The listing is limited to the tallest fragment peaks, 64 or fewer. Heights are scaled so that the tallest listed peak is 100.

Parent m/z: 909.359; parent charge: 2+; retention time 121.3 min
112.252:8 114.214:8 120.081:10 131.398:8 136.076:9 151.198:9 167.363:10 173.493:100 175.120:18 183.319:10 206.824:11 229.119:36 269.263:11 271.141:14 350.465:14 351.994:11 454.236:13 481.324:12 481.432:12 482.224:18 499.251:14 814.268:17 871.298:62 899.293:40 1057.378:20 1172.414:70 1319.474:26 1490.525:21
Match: LDVGNFS(fo)WGSEC(cm)C(cm)TR, probability 90%
Modified residues: formylation on S7, carboxymethylation on C12 and carboxymethylation on C13 | Elemental formula: C75H108N20O29S2 | Share of listed intensity explained: 53% | Bonds covered: 8 of 14 | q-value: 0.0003 | Protein's organism: Homo sapiens | Residues the ladder does not order: L1-D2, G4-N5, S10-T14
Explained peaks:
y9: 1172.414
y7: 871.298
b2: 229.119
y10: 1319.474
y12: 1490.525
y8: 1057.378
b5-17: 482.224
y1: 175.120
y6: 814.268
b5: 499.251
internal-VGN: 271.141
imm(F): 120.081

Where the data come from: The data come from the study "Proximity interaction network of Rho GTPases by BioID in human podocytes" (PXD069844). Material from Homo sapiens was analysed. Conditions of this sample: material: immortalized podocytes, streptavidin pulldown; treatment: BioID bait Cdc42; genotype: wild type. The proteins underwent trypsin digestion. MS instrument: Orbitrap Fusion.